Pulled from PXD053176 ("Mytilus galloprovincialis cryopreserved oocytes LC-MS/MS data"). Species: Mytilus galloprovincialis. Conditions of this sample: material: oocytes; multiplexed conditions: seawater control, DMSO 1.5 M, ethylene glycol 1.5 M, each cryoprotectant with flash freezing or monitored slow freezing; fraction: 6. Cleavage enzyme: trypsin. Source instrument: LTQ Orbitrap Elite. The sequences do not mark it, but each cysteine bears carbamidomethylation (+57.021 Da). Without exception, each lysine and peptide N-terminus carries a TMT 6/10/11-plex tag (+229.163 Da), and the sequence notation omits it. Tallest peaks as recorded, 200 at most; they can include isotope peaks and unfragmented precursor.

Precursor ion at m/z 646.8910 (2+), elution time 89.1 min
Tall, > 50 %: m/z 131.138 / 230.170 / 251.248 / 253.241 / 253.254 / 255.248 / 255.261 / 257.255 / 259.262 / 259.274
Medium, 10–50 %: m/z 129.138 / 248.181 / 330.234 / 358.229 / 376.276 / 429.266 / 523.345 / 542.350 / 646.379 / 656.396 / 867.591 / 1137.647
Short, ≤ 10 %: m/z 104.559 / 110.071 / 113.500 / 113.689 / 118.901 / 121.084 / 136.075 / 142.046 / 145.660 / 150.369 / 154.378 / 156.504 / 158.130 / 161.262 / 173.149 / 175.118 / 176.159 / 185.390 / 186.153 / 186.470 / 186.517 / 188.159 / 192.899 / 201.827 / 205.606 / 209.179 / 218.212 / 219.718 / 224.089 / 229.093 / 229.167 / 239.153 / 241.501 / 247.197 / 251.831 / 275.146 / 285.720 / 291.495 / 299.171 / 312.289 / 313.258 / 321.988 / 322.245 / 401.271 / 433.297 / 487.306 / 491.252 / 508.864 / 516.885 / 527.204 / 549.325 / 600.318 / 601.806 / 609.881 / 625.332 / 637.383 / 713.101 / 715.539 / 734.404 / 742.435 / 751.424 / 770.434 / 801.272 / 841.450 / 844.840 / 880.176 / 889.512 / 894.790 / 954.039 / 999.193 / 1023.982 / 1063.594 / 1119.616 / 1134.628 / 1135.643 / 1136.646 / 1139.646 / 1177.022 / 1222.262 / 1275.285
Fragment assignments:
* 129.138 = reporter
* 131.138 = reporter
* 230.170 = cleaved tag
* 330.234 = a1
* 358.229 = b1
* 376.276 = y1
* 401.271 = a2
* 429.266 = b2
* 523.345 = y2
* 542.350 = b3
* 637.383 = y3
* 656.396 = b4
* 734.404 = y4-NH3
* 751.424 = y4
* 770.434 = b5
Likeliest peptide: QALNNFK [high]
Calculated monoisotopic mass: 1291.7654 Da | Explained intensity: 29% | Cleavages seen: 6 of 6 | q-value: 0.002 | Taxon: Mytilus galloprovincialis | Neutral mass: 1291.767 Da